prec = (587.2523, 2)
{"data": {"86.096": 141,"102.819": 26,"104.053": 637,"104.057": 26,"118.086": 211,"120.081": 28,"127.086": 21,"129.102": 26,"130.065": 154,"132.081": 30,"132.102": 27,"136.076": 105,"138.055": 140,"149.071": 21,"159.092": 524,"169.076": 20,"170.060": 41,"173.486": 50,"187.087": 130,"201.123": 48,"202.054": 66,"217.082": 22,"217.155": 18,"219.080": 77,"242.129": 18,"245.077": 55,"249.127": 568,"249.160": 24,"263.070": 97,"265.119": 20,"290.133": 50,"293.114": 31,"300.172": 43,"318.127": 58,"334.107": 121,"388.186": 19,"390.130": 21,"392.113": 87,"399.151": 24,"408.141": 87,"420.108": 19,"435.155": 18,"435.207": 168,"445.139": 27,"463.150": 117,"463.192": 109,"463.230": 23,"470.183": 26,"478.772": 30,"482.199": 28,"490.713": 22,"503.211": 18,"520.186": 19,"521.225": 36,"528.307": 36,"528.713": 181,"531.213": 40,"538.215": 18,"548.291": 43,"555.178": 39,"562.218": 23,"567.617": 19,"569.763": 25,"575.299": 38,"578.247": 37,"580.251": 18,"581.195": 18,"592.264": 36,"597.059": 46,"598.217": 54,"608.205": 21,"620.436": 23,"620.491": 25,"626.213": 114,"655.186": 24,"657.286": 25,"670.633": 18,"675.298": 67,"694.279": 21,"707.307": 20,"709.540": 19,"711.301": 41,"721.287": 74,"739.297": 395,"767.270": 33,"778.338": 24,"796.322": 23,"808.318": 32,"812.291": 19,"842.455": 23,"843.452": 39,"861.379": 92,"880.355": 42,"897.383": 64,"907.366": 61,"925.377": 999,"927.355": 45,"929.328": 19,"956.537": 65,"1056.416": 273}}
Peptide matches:
1. AM[Oxidation]DEYLWMV (almost certain, 99%)
Chemical formula: C53H76N10O16S2; Precursor mass error: +1.6 ppm; Bond coverage: 7 of 8; Protein match: Sodium-dependent phosphate transporter 2 (SLC20A2, Q08357); Location: 2-10; Neutral mass: 1172.490 Da; Order not fixed by the main ion series: A1-M2
Fragment annotation: b7 = 925.377, immonium M = 104.053, y2 = 249.127, immonium W = 159.092, b6 = 739.297, b8 = 1056.416, y1 = 118.086, y3 = 435.207, immonium L/I = 86.096, b3 = 334.107, b4 = 463.150, b5 = 626.213, immonium Y = 136.076, int M[Oxidation]D = 263.070, b7-64 = 861.379, int M[Oxidation]DE = 392.113, int DEY = 408.141, b2 = 219.080, b6-18 = 721.287, b6-64 = 675.298, a7 = 897.383, b7-18 = 907.366, int WM = 318.127, int DE = 245.077, a5 = 598.217, int WM-28 = 290.133, y4 = 548.291, int LW = 300.172, a6 = 711.301, int M[Oxidation]DEY = 555.178, prec-18^2 = 578.247, int DEYL = 521.225, int EY = 293.114, b4-18 = 445.139, b4-64 = 399.151, b5-64 = 562.218, int DE-28 = 217.082, b5-18 = 608.205, int DEY-18 = 390.130, int EY-28 = 265.119, a4 = 435.155

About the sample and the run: Organism(s): Homo sapiens. Sample conditions: run type: fraction series; strain: SK-N-MC expressing HLA-A*02:01; material: cells; health: Ewing sarcoma; treatment: interferon gamma; dose: 100 IU/mL; time: 24 h; extract: HLA class I peptides (bb7.2 immunoprecipitation); fraction: 1. Note that the peptides were measured with no protease digestion. MS instrument: Orbitrap Fusion | fragmentation: HCD.